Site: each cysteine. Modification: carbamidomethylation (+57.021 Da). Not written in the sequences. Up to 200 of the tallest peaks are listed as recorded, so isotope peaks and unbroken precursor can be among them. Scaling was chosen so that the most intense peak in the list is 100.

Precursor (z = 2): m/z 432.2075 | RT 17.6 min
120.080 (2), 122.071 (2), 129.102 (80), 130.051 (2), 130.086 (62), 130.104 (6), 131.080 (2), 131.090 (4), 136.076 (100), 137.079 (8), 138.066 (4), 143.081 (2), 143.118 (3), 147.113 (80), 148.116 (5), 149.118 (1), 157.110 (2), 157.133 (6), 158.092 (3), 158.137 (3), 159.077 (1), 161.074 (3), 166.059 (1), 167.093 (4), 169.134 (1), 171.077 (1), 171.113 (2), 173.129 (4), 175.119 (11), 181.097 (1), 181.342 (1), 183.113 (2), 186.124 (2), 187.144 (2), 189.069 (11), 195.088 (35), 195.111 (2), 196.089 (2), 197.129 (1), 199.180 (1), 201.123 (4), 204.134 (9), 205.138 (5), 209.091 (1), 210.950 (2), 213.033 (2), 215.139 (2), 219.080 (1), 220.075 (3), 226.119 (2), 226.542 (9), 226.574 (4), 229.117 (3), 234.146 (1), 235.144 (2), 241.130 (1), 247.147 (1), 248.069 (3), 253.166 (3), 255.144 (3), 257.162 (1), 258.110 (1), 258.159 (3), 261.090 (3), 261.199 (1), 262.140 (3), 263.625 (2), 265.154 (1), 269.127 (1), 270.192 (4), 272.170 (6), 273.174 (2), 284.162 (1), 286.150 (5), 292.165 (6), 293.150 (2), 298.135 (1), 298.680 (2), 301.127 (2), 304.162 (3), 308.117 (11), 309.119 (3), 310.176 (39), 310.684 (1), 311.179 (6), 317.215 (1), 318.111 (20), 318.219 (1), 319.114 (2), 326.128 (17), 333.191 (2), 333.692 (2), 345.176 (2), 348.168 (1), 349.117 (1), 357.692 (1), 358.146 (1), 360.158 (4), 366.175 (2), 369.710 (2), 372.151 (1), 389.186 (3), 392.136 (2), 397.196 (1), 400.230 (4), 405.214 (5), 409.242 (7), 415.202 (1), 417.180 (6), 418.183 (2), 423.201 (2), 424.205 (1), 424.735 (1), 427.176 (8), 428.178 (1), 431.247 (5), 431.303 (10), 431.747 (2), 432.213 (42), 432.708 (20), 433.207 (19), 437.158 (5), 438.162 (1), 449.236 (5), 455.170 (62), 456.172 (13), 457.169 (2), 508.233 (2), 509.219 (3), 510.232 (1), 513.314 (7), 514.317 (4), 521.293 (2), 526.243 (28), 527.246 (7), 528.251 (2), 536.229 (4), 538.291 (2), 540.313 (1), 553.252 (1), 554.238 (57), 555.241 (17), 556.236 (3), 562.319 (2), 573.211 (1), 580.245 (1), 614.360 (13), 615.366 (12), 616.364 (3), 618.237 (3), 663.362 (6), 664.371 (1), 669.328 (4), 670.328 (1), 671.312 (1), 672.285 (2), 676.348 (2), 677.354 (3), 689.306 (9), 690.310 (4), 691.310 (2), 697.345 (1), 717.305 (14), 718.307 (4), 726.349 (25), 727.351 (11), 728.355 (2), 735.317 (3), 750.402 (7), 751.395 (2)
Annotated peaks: imm Y = 136.076, y1-H2O = 129.102, y1 = 147.113, b4 = 455.170, y1-NH3 = 130.086, b5 = 554.238, y2 = 310.176, b2 = 195.088, a5 = 526.243, y6 = 726.349, int(GME) = 318.111, b5 iso1 = 555.241, b3 = 326.128, b6 = 717.305, b4 iso1 = 456.172, b3-H2O = 308.117, y6 iso1 = 727.351, int(GM) = 189.069, a6 = 689.306, imm Y iso1 = 137.079, a4 = 427.176, y3 = 409.242, a5 iso1 = 527.246, int(GMEV) = 417.180, y2-H2O = 292.165, y1-H2O iso1 = 130.104, y2 iso1 = 311.179, b4-H2O = 437.158, y1 iso1 = 148.116, int(MEV) = 360.158, y5 = 669.328, a6 iso1 = 690.310, b5-H2O = 536.229, y1-NH3 iso1 = 131.090, b6 iso1 = 718.307, a2 = 167.093, int(ME) = 261.090, int(GM-CO) = 161.074, int(EV) = 229.117, b3-H2O iso1 = 309.119, b2 iso1 = 196.089, precursor-H2O^2 = 423.201, int(GMEV) iso1 = 418.183, y4 = 538.291, int(GME) iso1 = 319.114, a6 iso2 = 691.310, y6 iso2 = 728.355, y2-NH3 = 293.150, a5 iso2 = 528.251, a4 iso1 = 428.178, y5 iso1 = 670.328, a3 = 298.135, y1 iso2 = 149.118, b4-H2O iso1 = 438.162
First choice: HGMEVYK
Posterior probability: 99%
Modifications: none
Chemical formula: C38H58N10O11S
Explained intensity: 68%
Bonds covered: 6 of 6
Neutral mass: 862.400 Da
Residues whose order the peaks leave open: none
Probable co-eluting peptide: ISTLSQSK (2+, m/z 432.25): b2 = 201.123, y2 = 234.146, y4 = 449.236, y5 = 562.319, y6 = 663.362, y7 = 750.402

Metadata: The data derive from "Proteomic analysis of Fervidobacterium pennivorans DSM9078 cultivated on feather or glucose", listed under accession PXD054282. Sample origin: Fervidobacterium pennivorans DSM 9078. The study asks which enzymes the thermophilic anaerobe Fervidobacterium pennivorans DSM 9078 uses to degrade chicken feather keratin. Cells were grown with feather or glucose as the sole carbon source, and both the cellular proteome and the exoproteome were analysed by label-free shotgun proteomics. Conditions of this sample: strain: DSM 9078; genome: CP003260. Protease used: trypsin. Recorded on Orbitrap Exploris 480.